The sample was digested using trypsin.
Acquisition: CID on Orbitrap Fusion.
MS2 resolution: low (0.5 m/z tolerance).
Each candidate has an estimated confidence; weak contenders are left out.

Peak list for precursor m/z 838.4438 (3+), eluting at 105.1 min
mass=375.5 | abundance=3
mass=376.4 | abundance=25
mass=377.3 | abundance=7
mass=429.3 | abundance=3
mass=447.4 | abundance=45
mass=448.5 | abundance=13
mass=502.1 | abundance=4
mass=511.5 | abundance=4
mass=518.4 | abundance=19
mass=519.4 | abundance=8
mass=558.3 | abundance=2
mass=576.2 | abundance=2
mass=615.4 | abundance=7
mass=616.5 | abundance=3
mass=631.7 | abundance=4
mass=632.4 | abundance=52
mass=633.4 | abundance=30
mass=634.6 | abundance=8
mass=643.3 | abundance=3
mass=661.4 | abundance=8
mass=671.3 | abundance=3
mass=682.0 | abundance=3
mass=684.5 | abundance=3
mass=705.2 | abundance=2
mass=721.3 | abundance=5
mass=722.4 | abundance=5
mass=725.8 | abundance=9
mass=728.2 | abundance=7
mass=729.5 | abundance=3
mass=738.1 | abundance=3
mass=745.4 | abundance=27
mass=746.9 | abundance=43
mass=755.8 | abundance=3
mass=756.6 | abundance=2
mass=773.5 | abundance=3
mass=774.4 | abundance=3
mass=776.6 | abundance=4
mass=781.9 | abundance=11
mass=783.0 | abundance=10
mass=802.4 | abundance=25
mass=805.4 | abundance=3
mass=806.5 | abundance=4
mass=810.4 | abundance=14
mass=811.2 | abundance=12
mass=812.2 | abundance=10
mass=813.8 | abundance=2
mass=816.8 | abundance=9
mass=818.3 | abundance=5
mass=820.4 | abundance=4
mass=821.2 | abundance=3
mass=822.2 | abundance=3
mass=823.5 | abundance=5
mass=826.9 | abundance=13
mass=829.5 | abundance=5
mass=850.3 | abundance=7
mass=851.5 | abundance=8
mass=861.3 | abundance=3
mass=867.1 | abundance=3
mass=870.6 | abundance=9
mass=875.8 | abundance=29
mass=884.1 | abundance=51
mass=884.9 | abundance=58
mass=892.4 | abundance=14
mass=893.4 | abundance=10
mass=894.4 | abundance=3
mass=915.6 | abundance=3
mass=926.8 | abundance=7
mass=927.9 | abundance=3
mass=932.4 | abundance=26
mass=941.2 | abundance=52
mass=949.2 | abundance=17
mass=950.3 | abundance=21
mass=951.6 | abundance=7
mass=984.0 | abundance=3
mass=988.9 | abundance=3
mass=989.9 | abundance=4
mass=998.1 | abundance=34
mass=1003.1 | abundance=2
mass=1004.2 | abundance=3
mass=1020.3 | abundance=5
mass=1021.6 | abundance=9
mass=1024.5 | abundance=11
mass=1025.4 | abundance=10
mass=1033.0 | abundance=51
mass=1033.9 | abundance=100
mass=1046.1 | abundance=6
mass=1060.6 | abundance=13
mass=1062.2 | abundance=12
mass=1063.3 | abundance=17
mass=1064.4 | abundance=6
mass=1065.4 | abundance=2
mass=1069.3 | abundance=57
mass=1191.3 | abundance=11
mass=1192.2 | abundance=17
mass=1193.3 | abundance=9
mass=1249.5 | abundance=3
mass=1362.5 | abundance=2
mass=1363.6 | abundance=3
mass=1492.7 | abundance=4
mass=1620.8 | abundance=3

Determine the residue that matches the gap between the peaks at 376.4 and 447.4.
The interval measures 71.0 and matches alanine (A), residue mass 71.0.

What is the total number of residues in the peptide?
Its length is 18 residues.

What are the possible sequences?
[+229.1629]-EHNIEVLEGNEQFINAAK[+229.1629] (90%)

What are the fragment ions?
376.4 (y1); 377.3 (y1 iso1); 447.4 (y2); 448.5 (y2 iso1); 518.4 (y3); 519.4 (y3 iso1); 615.4 (y4-17); 616.5 (y4-17 iso1); 632.4 (y4); 725.8 (y11^2+); 745.4 (y5); 781.9 (y12^2+); 802.4 (b12-18^2+); 884.9 (b13^2+); 892.4 (y6); 893.4 (y6 iso1); 932.4 (b14-18^2+); 941.2 (b14^2+); 951.6 (b6); 1033.9 (b16^2+); 1060.6 (b17-18^2+); 1069.3 (y17-18^2+ or b17^2+)

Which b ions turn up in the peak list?
b6, b13, b14 and b16.

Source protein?
Serine protease 1 (PRSS1, P07477), residues 75 to 92 (shared; other genes: 2).

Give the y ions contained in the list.
y1, y2, y3, y4, y5, y6, y11 and y12.